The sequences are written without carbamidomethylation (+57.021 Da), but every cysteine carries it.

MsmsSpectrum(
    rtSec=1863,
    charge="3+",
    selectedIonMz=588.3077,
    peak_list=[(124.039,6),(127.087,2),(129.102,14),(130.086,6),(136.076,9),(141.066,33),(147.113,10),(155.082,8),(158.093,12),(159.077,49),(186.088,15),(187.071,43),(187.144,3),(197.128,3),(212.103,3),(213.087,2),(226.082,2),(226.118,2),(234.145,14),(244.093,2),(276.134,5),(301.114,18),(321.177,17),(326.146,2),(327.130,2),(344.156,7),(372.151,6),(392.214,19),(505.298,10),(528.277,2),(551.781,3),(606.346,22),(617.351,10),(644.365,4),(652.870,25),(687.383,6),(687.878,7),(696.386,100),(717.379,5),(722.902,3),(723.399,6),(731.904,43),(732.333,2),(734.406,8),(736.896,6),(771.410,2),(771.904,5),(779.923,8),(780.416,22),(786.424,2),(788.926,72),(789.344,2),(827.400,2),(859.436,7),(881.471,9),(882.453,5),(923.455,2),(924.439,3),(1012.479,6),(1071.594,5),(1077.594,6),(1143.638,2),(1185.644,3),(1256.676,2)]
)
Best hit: GENASARPVFQTIASSK 99%
Calculated monoisotopic mass: 1761.9010 Da; Precursor error: +0.2 ppm; Bond coverage: 14 of 16; Taxon: Synechocystis sp.; Observed mass: 1761.901 Da; Residues the ladder does not order: G1-E2, P8-V9
Peak assignments: 129.102 = y1-H2O, 130.086 = y1-NH3, 147.113 = y1, 158.093 = int. NA-CO, 159.077 = a2, 186.088 = int. NA, 187.071 = b2, 197.128 = int. PV, 226.082 = int. EN-H2O, 234.145 = y2, 244.093 = int. EN, 276.134 = int. FQ, 301.114 = b3, 321.177 = y3, 344.156 = a4, 372.151 = b4, 392.214 = y4, 505.298 = y5, 606.346 = y6, 617.351 = y11++, 652.870 = y12++, 687.383 = y13-H2O++, 687.878 = y13-NH3++, 696.386 = y13++, 717.379 = y7-NH3, 722.902 = y14-H2O++, 731.904 = y14++, 734.406 = y7, 779.923 = y15-H2O++, 780.416 = y15-NH3++, 788.926 = y15++, 881.471 = y8, 1012.479 = b10-NH3, 1077.594 = y10

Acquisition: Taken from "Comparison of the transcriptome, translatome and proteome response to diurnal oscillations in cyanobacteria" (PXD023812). The sample was obtained from Synechocystis sp. PCC 6803 substr. GT-I. Sample details: strain: PCC 6803 substrain GT-I; material: cells; medium: BG-11; setting: turbidostat photobioreactor, artificial day-night light regime, 7% CO2. The digest was prepared with trypsin. Spectra were acquired by HCD fragmentation; the instrument was Q Exactive HF.